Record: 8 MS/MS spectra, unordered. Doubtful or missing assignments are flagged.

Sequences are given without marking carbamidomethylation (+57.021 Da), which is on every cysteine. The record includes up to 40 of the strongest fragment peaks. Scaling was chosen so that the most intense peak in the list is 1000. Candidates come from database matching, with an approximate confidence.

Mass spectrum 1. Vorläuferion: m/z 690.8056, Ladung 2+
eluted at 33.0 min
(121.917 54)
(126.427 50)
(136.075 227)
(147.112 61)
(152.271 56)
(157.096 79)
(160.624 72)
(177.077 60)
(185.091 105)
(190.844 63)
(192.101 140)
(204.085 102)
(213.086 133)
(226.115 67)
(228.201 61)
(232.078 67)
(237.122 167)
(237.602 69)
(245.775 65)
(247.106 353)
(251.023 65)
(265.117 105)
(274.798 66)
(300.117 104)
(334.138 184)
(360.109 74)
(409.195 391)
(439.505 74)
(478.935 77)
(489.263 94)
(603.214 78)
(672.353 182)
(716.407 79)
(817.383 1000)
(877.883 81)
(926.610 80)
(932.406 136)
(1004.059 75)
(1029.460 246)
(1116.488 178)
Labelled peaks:
147.112 y1
489.263 y5
817.383 y8
409.195 y8²⁺
932.406 y9
1029.460 y10
1116.488 y11
265.117 b2
247.106 b2-H2O
334.138 b3-H2O
237.122 a2
157.096 GV internal
185.091 SP internal
213.086 PD internal
300.117 SPD internal
136.075 imm(Y)
Top candidate: YTSPDPCAGVADK
Match confidence: 0.99
Modified residues: only the fixed ones | Chemical formula: C58H89N15O22S | Monoisotopic mass: 1379.6027 Da | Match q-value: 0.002 | Residues whose order the peaks leave open: Y1-T2, P6-A8, G9-D12

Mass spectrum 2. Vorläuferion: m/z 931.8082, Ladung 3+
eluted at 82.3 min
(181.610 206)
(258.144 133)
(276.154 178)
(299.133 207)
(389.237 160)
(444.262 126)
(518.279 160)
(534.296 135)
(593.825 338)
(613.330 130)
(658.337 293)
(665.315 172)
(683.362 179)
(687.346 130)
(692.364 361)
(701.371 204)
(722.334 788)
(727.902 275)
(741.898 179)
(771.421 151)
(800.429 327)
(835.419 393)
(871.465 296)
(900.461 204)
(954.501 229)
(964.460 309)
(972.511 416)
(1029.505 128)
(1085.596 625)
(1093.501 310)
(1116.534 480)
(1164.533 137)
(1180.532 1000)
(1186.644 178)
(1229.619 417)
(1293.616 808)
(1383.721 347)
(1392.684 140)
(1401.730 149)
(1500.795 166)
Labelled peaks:
276.154 y2
389.237 y3
518.279 y4
665.315 y5
722.334 y6
835.419 y7
964.460 y8
1093.501 y9
1180.532 y10
1293.616 y11
1392.684 y12
444.262 b4
687.346 b6
800.429 b7
871.465 b8
972.511 b9
1085.596 b10
1186.644 b11
593.825 b11²⁺
1401.730 b14
701.371 b14²⁺
1500.795 b15
258.144 y2-H2O
658.337 y6-CH4SO
771.421 y7-CH4SO
900.461 y8-CH4SO
1029.505 y9-CH4SO
1116.534 y10-CH4SO
1229.619 y11-CH4SO
954.501 b9-H2O
534.296 b10-H2O²⁺
613.330 b12-H2O²⁺
1383.721 b14-H2O
692.364 b14-H2O²⁺
741.898 b15-H2O²⁺
Top candidate: KAMLQDIATLTGGTVISEEIGM(ox)ELEK
Match confidence: 0.99
Modified residues: oxidation on M22 | Chemical formula: C119H205N29O43S2 | Monoisotopic mass: 2792.4187 Da | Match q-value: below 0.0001 | Residues whose order the peaks leave open: K1-L4, Q5-D6, G12-T14, E25-K26

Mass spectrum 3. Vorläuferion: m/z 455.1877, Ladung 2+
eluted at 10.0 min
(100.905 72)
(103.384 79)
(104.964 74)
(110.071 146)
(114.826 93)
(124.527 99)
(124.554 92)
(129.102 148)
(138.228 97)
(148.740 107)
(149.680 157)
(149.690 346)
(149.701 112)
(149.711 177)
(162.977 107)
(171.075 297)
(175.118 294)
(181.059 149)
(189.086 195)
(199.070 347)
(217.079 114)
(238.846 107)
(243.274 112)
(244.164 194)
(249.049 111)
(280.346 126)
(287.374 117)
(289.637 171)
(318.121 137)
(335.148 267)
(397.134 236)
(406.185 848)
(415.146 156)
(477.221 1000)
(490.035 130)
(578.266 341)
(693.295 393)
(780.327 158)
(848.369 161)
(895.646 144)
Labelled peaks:
175.118 y1
335.148 y2
406.185 y3
477.221 y4
578.266 y5
289.637 y5²⁺
693.295 y6
780.327 y7
217.079 b2
318.121 y2-NH3
199.070 b2-H2O
415.146 b4-H2O
189.086 a2
Top candidate: ESDTAACR
Match confidence: 0.99
Modified residues: only the fixed ones | Chemical formula: C33H56N12O16S | Monoisotopic mass: 908.3658 Da | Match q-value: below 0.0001 | Residues whose order the peaks leave open: none

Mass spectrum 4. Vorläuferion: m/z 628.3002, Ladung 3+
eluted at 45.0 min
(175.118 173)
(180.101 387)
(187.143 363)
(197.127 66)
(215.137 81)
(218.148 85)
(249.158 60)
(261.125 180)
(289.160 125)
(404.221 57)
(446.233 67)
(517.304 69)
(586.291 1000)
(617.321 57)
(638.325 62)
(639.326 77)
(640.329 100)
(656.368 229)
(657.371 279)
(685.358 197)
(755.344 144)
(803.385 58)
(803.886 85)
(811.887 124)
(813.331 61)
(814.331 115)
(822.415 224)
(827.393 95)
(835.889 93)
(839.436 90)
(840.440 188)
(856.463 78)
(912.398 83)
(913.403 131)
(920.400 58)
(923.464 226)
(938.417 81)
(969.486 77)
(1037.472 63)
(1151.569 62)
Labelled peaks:
175.118 y1
289.160 y2
586.291 y5
685.358 y6
822.415 y7
923.464 y8
1151.569 y10
755.344 y13²⁺
811.887 y14²⁺
261.125 b2
197.127 b2-CH4SO
187.143 IT-CO internal
215.137 IT internal
Top candidate: IM(ox)LDNEDITHVPAENR
Match confidence: 0.99
Modified residues: oxidation on M2 | Chemical formula: C78H127N23O29S | Monoisotopic mass: 1881.8891 Da | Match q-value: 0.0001 | Residues whose order the peaks leave open: I1-M2, D4-E6, D7-I8, P12-E14

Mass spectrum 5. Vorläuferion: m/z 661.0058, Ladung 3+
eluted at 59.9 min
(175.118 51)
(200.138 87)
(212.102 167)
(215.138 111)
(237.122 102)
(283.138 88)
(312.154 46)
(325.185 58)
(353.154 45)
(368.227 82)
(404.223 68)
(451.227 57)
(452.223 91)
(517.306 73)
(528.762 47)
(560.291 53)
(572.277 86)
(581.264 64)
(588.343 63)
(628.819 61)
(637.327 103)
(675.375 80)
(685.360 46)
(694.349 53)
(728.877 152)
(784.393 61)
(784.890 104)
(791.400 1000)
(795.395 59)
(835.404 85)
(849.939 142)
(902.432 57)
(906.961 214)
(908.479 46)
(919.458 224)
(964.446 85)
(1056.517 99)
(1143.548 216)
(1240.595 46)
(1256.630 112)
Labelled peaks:
175.118 y1
452.223 y3
581.264 y4
694.349 y5
791.400 y6
919.458 y7
1056.517 y8
528.762 y8²⁺
1143.548 y9
572.277 y9²⁺
1256.630 y10
628.819 y10²⁺
685.360 y11²⁺
728.877 y12²⁺
849.939 y14²⁺
906.961 y15²⁺
637.327 y16³⁺
283.138 b3
902.432 y7-NH3
451.227 y7-H2O²⁺
784.393 y13-H2O²⁺
784.890 y13-NH3²⁺
212.102 PN internal
325.185 PNI internal
353.154 SHQ internal
Top candidate: APNIESIISHQPLEYNR
Match confidence: 0.99
Modified residues: none | Chemical formula: C87H137N25O28 | Monoisotopic mass: 1980.0065 Da | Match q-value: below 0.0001 | Residues whose order the peaks leave open: I4-E5, Y15-N16

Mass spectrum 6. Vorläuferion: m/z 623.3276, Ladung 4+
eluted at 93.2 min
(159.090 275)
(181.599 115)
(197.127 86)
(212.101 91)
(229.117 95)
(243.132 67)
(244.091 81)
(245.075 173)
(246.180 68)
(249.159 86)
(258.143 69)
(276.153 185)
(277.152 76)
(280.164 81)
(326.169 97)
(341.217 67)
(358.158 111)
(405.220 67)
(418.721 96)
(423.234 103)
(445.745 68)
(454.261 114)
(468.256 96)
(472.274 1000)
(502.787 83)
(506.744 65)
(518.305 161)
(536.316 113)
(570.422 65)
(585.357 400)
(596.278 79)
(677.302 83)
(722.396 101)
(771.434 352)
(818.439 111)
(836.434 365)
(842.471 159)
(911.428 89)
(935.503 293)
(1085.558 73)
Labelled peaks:
276.153 y2
472.274 y4
585.357 y5
771.434 y6
842.471 y7
1085.558 y9
423.234 b4
536.316 b5
722.396 b6
836.434 b7
418.721 b7²⁺
935.503 b8
468.256 b8²⁺
258.143 y2-H2O
454.261 y4-H2O
405.220 b4-H2O
518.305 b5-H2O
197.127 PV internal
229.117 LD internal
243.132 EL internal
244.091 DQ internal
245.075 DE internal
326.169 PVE internal
358.158 LDE internal
159.090 imm(W)
Top candidate: AIHTLWNVLDELDQAWLPVEK
Match confidence: 0.99
Modified residues: none | Chemical formula: C116H176N28O33 | Monoisotopic mass: 2489.2955 Da | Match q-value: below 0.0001 | Residues whose order the peaks leave open: A1-T4, L9-L12, D13-Q14, P18-V19, E20-K21

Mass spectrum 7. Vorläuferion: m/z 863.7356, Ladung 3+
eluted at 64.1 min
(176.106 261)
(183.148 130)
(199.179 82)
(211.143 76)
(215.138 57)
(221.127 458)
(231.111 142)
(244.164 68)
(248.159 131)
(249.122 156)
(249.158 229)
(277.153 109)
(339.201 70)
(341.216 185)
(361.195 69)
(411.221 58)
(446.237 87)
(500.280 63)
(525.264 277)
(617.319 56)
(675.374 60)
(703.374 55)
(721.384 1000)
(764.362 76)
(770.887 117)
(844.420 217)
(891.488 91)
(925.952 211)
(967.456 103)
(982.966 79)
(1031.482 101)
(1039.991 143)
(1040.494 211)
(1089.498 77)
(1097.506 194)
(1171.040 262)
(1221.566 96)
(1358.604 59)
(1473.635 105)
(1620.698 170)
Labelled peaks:
248.159 y2
411.221 y3
525.264 y5
721.384 y7
361.195 y7²⁺
891.488 y9
770.887 y14²⁺
844.420 y15²⁺
925.952 y16²⁺
982.966 y17²⁺
1039.991 y18²⁺
1097.506 y19²⁺
1171.040 y20²⁺
1221.566 y21²⁺
249.122 b2
703.374 y7-H2O
1031.482 y18-NH3²⁺
231.111 b2-H2O
221.127 a2
183.148 IP-CO internal
211.143 IP internal
1040.494 y18²⁺+i
Top candidate: FTFDNNYFSDRYQGIPVGGYTK
Match confidence: 0.99
Modified residues: none | Chemical formula: C120H165N29O36 | Monoisotopic mass: 2588.1972 Da | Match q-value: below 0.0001 | Residues whose order the peaks leave open: S9-Q13, G14-I15, P16-V17, T21-K22

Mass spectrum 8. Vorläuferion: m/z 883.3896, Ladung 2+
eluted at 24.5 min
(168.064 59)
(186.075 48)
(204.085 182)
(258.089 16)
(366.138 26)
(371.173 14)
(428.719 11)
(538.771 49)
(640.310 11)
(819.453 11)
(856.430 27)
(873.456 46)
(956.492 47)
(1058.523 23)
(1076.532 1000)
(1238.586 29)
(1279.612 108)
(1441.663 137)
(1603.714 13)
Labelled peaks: -
Top candidate: LHHANDTDSFSATNVH
Match confidence: 0.60
Could also be: none of these, 0.40

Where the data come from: Proteolysis: trypsin. Peptides were fragmented with HCD and the spectra were recorded on Orbitrap Fusion Lumos.